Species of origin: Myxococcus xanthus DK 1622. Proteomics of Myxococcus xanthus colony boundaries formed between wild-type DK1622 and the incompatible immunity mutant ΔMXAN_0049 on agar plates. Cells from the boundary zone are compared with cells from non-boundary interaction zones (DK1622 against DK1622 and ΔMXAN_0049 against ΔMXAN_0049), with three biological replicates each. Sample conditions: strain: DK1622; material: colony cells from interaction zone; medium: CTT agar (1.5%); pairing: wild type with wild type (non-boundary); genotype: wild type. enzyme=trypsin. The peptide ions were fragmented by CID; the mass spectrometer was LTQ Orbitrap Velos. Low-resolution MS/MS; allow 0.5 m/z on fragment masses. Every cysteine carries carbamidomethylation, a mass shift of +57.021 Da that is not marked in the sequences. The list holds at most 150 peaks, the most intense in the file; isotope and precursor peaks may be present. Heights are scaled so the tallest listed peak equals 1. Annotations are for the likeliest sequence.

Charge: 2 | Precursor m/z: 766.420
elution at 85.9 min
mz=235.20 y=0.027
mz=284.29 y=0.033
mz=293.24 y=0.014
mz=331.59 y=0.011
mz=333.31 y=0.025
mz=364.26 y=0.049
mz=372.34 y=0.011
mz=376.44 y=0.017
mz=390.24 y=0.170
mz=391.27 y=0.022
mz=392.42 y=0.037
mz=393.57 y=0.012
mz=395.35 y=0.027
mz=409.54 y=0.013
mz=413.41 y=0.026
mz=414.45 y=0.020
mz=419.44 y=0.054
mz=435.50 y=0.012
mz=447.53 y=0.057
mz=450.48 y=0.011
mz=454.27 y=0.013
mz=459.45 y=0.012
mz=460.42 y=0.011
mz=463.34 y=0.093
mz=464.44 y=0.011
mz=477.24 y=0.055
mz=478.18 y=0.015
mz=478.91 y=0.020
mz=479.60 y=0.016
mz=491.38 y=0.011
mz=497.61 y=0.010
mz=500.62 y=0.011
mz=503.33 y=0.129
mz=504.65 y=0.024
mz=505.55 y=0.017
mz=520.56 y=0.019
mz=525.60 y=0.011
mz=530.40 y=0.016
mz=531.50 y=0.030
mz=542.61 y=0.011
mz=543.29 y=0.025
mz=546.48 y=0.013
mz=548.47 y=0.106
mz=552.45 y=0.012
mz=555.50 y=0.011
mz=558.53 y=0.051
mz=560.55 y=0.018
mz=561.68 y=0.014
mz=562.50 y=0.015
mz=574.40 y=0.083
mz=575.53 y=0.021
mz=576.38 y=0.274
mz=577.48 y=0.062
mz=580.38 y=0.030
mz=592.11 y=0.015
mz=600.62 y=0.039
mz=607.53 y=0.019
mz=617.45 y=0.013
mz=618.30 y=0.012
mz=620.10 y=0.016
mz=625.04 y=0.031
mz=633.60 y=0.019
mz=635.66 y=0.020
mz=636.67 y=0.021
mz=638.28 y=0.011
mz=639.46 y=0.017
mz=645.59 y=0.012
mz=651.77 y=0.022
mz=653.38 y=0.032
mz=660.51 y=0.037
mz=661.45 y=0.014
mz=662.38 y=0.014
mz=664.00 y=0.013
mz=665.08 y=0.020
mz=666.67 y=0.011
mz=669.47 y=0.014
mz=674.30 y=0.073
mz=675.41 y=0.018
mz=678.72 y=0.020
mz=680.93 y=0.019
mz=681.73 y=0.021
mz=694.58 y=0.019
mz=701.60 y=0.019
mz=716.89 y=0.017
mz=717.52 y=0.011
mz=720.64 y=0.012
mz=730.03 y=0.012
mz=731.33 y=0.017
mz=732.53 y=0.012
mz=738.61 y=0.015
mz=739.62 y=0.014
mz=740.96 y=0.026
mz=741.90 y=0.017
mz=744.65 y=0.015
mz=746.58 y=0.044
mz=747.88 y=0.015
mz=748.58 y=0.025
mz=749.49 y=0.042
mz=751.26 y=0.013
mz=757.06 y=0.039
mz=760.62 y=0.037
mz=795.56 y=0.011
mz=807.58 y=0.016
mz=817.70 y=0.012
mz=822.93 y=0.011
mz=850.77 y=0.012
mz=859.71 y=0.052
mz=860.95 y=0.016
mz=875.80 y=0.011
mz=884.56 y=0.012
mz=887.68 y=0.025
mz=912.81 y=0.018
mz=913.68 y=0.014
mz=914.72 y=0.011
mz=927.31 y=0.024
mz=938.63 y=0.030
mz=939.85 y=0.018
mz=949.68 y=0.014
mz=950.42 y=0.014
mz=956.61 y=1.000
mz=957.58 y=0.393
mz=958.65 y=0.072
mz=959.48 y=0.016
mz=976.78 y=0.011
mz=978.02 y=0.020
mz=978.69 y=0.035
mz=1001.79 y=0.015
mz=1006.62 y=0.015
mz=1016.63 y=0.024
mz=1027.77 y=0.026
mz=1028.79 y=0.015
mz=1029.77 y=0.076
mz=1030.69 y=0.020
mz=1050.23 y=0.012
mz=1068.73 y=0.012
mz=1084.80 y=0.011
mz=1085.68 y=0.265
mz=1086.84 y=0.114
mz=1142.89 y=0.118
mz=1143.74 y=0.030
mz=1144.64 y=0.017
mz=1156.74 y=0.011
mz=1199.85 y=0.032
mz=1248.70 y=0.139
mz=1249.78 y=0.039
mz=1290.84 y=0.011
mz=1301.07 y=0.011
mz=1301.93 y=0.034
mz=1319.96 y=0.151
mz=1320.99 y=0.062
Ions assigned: b3+ (284.29); y3+ (333.31); y4+ (390.24); y4+ 13C (391.27); a4+ (419.44); b4+ (447.53); y5+ (503.33); a5+ (548.47); b5-H2O+ (558.53); y6+ (574.40); y6+ 13C (575.53); b5+ (576.38); b5+ 13C (577.48); y11++ (625.04); y12++ (660.51); y7+ (760.62); y8+ (859.71); y9-H2O+ (938.63); y9+ (956.61); y9+ 13C (957.58); b9+ (1029.77); b9+ 13C (1030.69); y10+ (1085.68); y10+ 13C (1086.84); b10+ (1142.89); b10+ 13C (1143.74); b11+ (1199.85); y11+ (1248.70); y11+ 13C (1249.78); y12+ (1319.96); y12+ 13C (1320.99)
Ranking: {"VLAYEPVWAIGTGR": "near certain"}
Mods: none
Formula: C72H110N18O19
Calculated mass: 1530.8195 Da
Matched intensity: 61%
Cleavages seen: 10 of 13
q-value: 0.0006
Protein: Triosephosphate isomerase (tpiA, Q1D8I9)
Position in protein: 168-181
Measured neutral mass: 1530.825 Da
Peptide ends: one end was not made by the enzyme